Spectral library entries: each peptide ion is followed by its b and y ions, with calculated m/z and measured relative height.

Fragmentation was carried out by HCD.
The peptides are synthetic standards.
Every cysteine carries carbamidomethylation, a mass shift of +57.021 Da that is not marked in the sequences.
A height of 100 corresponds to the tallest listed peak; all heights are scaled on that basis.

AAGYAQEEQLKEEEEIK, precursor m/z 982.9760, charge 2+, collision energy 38
143.081 42 b2
147.113 63 y1
200.103 100 b3
260.197 59 y2
363.166 63 b4
389.239 14 y3
434.203 25 b5
518.282 20 y4
562.262 7 b6
637.827 2 y10++
647.325 30 y5
691.305 8 b7
776.367 42 y6
801.896 8 y13++
820.347 9 b8
883.428 2 y14++
904.462 52 y7
947.457 2 y16++
948.406 6 b9
1017.546 30 y8
1061.490 6 b10
1145.605 13 y9
1274.647 16 y10
1318.627 2 b12
1403.690 17 y11
1531.749 8 y12
1602.786 8 y13

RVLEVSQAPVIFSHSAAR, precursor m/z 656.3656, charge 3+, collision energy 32
175.119 46 y1
271.146 12 y5++
342.706 17 b6++
388.196 17 y7++
404.225 21 y4
442.253 38 b8++
444.738 12 y8++
490.780 21 b9++
498.303 21 b4
541.284 42 y5
542.799 38 y10++
578.317 17 y11++
597.372 38 b5
628.316 62 y6
684.404 17 b6
775.385 100 y7
812.462 46 b7
856.460 17 y16++
883.500 100 b8
888.469 75 y8
987.537 25 y9
1079.621 29 b10
1084.590 71 y10
1155.627 12 y11
1192.705 12 b11

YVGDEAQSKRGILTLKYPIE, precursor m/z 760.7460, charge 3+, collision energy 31
148.060 3 y1
261.145 6 y2
263.139 44 b2
320.160 6 b3
358.197 58 y3
435.187 4 b4
521.261 29 y4
649.356 5 y5
651.893 3 y11++
652.833 4 b12++
709.375 3 b13++
759.456 8 y13++
816.441 5 b15++
823.485 5 y14++
859.004 12 y15++
863.487 4 y7
880.489 25 b16++
923.525 13 y16++
962.020 14 b17++
981.039 5 y17++
1009.549 100 y18++
1010.547 70 b18++
1059.084 9 y19++